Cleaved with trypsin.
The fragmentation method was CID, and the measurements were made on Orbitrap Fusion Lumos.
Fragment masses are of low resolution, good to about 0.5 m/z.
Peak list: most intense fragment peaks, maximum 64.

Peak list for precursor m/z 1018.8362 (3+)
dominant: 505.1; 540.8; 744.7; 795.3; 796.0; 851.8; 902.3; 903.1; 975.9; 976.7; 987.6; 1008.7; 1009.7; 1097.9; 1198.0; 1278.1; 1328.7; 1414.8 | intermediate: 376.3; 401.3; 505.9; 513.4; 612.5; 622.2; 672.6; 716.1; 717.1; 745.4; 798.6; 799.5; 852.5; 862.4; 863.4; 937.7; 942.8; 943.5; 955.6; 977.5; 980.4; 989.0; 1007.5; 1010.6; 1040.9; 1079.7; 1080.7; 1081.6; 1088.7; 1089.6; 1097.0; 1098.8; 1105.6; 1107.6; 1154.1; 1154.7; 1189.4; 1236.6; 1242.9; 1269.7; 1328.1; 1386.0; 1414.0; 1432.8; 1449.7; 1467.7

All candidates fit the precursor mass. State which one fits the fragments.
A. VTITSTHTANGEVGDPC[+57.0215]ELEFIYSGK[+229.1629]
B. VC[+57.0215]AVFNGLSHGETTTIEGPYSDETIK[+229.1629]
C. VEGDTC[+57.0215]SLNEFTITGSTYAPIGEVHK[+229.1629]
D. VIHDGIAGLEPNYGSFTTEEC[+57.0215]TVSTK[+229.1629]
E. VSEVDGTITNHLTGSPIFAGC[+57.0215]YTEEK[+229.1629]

VEGDTC[+57.0215]SLNEFTITGSTYAPIGEVHK[+229.1629], listed as C. b and y ions matched: 5 for A, 4 for B, 25 for C, 3 for D and 3 for E.

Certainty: 99%
Fragment matches: 795.3: y13 2+, 975.9: y16 2+, 976.7: b9, 505.1: y7 2+, 902.3: y15 2+, 851.8: y14 2+, 1008.7: y7, 744.7: y12 2+, 1009.7: y7 13C, 1079.7: y8, 1154.1: y19 2+, 513.4: y2, 1080.7: y8 13C, 376.3: y1, 716.1: y11 2+, 798.6: y5, 622.2: y9 2+, 1328.1: y22 2+, 1097.0: y18 2+, 672.6: y10 2+, 862.4: b8, 1242.9: y9, 1414.0: y24 2+, 977.5: b9 13C, 799.5: y5 13C, 1105.6: b10, 401.3: b4, 612.5: y3